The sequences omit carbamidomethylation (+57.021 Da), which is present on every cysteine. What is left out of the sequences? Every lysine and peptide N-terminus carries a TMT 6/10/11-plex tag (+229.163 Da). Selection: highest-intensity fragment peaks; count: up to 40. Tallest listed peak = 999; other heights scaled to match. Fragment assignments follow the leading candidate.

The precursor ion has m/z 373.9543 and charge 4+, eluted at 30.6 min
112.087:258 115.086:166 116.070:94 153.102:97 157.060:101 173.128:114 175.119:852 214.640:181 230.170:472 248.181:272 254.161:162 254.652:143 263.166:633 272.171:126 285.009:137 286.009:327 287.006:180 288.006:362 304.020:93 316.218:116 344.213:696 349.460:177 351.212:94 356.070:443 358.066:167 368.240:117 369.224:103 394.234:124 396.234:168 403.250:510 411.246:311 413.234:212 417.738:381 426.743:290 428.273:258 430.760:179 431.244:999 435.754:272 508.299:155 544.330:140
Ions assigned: y(1) +R = 175.12 | y(3) +PR = 428.27 | y(3)++ = 214.64 | y(4)++ +P = 263.17 | b(1) +N = 344.21 | b(2) +S = 431.24 | b(3) +I = 544.33 | b(5)++ +SR = 394.23 | y(3)-NH3 = 411.25 | y(4)-NH3 = 508.30 | y(4)-NH3++ = 254.65 | b(2)-H2O = 413.23 | b(6)-H3PO4++ = 435.75 | a(1) = 316.22 | a(2) = 403.25 | parent-H3PO4++++ = 349.46 | internal PR = 254.16 | internal PPR = 351.21 | imm(R-NH3) = 112.09 | tag ion = 230.17
Assignment: NSISRT(ph)PPRR - probable
Modifications: phosphorylation on T6
Elemental formula: C56[13C]4H107N21[15N]O20P
Theoretical neutral mass: 1491.7874 Da
Precursor mass error: +0.5 ppm
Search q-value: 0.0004
From protein: Katanin p80 WD40 repeat-containing subunit B1 (KATNB1, Q9BVA0)
Protein's organism: Homo sapiens
Order not shown by the fragments: S4-R5, P8-R9

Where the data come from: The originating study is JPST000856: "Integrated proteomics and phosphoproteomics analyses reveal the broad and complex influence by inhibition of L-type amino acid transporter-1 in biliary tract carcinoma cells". The sample was sourced from Homo sapiens. Sample details: strain: KKU-213; material: biliary tract cancer cells; extract: IMAC phosphopeptide enrichment. The peptides come from proteins digested with trypsin. Analysis was carried out on Q Exactive.